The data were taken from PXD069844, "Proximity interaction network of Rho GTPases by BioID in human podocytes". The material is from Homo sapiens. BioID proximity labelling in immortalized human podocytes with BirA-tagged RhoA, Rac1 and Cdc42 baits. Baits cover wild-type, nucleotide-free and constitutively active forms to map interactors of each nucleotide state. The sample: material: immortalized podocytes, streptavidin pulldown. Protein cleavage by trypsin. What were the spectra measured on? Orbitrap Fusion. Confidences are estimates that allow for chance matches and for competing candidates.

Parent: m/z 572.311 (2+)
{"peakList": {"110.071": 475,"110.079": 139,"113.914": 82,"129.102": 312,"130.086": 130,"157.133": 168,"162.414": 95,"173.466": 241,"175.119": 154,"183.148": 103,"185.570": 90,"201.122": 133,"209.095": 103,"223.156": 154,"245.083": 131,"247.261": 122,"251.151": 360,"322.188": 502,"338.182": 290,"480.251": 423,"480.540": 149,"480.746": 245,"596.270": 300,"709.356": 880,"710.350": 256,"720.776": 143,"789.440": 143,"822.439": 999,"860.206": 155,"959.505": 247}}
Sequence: ALHLLEEYR
How sure: 0.99
Calculated mass: 1142.6084 Da | Intensity explained: 64% | Bond coverage: 6 of 8 | Source protein: Disks large homolog 1 (DLG1, Q12959) | Organism: Homo sapiens | Precursor neutral mass: 1142.607 Da | Order not fixed by the main ion series: A1-L2
Fragment matches: imm. H 110.071, a2 157.133, y1 175.119, internal LH-28 223.156, internal LH 251.151, b3 322.188, y2 338.182, y7(2+) 480.251, y4 596.270, y5 709.356, y6 822.439, y7 959.505